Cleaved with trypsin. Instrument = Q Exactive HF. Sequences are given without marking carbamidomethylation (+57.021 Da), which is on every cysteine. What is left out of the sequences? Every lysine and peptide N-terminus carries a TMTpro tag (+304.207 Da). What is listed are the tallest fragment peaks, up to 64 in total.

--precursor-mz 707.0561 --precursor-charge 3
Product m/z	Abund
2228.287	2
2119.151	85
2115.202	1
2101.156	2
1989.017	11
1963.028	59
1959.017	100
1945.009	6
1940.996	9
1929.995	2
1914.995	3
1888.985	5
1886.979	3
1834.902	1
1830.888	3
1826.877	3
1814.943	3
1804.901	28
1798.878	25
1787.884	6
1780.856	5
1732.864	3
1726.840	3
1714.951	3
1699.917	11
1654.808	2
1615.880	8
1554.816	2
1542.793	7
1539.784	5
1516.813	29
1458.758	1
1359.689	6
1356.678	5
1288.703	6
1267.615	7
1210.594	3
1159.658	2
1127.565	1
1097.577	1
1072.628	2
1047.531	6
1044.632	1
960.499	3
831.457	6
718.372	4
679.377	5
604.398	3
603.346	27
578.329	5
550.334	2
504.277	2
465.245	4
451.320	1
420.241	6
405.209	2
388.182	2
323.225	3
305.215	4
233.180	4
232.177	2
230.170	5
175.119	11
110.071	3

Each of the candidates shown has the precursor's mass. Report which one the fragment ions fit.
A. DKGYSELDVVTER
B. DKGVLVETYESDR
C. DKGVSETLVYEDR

Answer: A
For the b and y ions, the match counts are 18 for A, 6 for B and 6 for C.

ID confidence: 0.99
Assigned peaks: 2119.151 = precursor | 1516.813 = b(8) | 603.346 = y(5) | 175.119 = y(1) | 1699.917 = y(12) | 1615.880 = b(9) | 1267.615 = y(11) | 1047.531 = y(9) | 831.457 = y(7) | 420.241 = b(1) | 1288.703 = b(6) | 305.215 = tag ion | 718.372 = y(6) | 960.499 = y(8) | 1714.951 = b(10) | 1210.594 = y(10) | 388.182 = y(3)-NH3 | 504.277 = y(4) | 1072.628 = b(4) | 405.209 = y(3) | 1159.658 = b(5) | 1044.632 = a(4)